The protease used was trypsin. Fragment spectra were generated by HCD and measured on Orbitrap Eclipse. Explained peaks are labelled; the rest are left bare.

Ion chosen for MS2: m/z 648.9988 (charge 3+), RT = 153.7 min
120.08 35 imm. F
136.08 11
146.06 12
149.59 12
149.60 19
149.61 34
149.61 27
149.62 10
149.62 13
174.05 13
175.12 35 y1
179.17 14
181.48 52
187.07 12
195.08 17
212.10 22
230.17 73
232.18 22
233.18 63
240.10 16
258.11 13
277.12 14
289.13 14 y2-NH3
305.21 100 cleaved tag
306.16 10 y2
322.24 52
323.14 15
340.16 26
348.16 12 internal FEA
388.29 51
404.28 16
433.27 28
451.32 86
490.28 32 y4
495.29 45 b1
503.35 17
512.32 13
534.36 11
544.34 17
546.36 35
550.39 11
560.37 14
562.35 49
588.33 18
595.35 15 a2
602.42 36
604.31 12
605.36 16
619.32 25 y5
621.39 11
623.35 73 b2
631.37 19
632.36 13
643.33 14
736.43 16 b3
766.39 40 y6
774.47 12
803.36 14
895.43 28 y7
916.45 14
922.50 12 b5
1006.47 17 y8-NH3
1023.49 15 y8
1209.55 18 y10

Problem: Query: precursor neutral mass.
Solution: The m/z less the proton mass (1.00728), all multiplied by 3, is 1943.975 Da.

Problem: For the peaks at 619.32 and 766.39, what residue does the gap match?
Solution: A gap of 147.07 fits phenylalanine (F), residue mass 147.07.

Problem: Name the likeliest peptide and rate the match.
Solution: [+304.2071]-W[+3.9949]QIGEQEFEALMR
Probability: 90%

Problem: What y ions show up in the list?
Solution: y1, y2, y4, y5, y6, y7, y8 and y10.

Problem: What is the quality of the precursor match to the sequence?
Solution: Using the theoretical m/z of 648.9985, one obtains an error of +0.5 ppm.

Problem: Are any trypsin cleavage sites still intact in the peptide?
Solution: No missed sites.